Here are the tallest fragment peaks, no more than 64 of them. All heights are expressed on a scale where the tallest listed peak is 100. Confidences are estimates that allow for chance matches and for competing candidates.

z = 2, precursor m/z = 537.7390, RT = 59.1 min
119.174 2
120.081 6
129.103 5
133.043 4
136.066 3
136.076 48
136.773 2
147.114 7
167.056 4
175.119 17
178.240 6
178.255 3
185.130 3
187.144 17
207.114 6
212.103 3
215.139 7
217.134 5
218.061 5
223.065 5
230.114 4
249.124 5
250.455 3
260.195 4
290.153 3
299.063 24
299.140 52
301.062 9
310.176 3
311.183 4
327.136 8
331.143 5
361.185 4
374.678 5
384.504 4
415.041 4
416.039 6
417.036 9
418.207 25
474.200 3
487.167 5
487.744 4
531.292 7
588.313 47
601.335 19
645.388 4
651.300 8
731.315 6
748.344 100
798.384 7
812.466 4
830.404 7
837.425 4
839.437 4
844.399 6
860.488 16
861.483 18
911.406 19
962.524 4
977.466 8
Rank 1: YYC(+57.02)GIGADR 99%
Molecular formula: C46H67N13O15S
Error: +3.2 ppm
Intensity explained: 56%
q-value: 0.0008
Organism: Caenorhabditis elegans
Order not fixed by the main ion series: A7-D8
Labelled peaks:
119.174 2 none
120.081 6 none
129.103 5 none
133.043 4 Imm-C(cam)
136.066 3 none
136.076 48 Imm-Y
136.773 2 none
147.114 7 none
167.056 4 none
175.119 17 y1
178.240 6 none
178.255 3 none
185.130 3 none
187.144 17 none
207.114 6 none
212.103 3 none
215.139 7 none
217.134 5 none
218.061 5 internal C(+57.02)G
223.065 5 none
230.114 4 none
249.124 5 none
250.455 3 none
260.195 4 none
290.153 3 none
299.063 24 none
299.140 52 a2
301.062 9 none
310.176 3 none
311.183 4 none
327.136 8 b2
331.143 5 internal C(+57.02)GI
361.185 4 y3
374.678 5 y7 2+
384.504 4 none
415.041 4 none
416.039 6 none
417.036 9 none
418.207 25 y4
474.200 3 none
487.167 5 b3
487.744 4 none
531.292 7 y5
588.313 47 y6
601.335 19 none
645.388 4 none
651.300 8 none
731.315 6 y7-NH3
748.344 100 y7
798.384 7 none
812.466 4 none
830.404 7 none
837.425 4 none
839.437 4 none
844.399 6 none
860.488 16 none
861.483 18 none
911.406 19 y8
962.524 4 none
977.466 8 none

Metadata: Sample source (organism): Caenorhabditis elegans. Peptides were generated by digestion with trypsin. MS instrument: Orbitrap Fusion Lumos | fragmentation: HCD.